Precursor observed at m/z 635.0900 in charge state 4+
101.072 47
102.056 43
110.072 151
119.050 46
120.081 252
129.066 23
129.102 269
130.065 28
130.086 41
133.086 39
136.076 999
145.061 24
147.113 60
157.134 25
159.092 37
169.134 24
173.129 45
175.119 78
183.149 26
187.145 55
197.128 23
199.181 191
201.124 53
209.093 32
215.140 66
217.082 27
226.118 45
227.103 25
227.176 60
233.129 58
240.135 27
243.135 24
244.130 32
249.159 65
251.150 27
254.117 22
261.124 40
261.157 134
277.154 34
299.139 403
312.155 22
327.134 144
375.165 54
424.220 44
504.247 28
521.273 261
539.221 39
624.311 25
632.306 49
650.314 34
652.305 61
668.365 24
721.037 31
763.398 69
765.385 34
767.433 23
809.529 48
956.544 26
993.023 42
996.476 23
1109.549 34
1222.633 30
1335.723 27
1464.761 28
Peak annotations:
147.113 y1 +K
261.157 y2 +N
424.220 y3 +Y
521.273 y4 +P
650.314 y5 +E
763.398 y6 +L
993.023 y18++
327.134 b2 +YY
129.102 y1-H2O
130.086 y1-NH3
244.130 y2-NH3
504.247 y4-NH3
632.306 y5-H2O
299.139 a2
101.072 int GA-CO
129.066 int GA
145.061 int SG
173.129 int LS-CO
199.181 int LL-CO
201.124 int LS
209.093 int EP-H2O
215.140 int LE-CO
217.082 int TD
227.103 int EP
227.176 int LL
233.129 int PY-CO
243.135 int LE
249.159 int YL-CO
251.150 int HL
261.124 int PY
277.154 int YL
375.165 int PYN
102.056 imm(E)
110.072 imm(H)
136.076 imm(Y)
Rank 1: YYLLSGAGEHLKTDLLLEPYNK (strong, 90%)
Chemical formula: C118H181N27O35 | Monoisotopic mass: 2536.3213 Da | Error: +3.8 ppm | Share of listed intensity explained: 75% | Bonds covered: 8 of 21 | Species: Homo sapiens | Measured neutral mass: 2536.331 Da

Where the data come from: The biological source of the sample is Homo sapiens. Sample details: material: peripheral blood mononuclear cells; treatment: untreated control; extract: cytoplasmic proteins; method: LC-MS/MS, Q Exactive. Tandem mass spectra were obtained by HCD.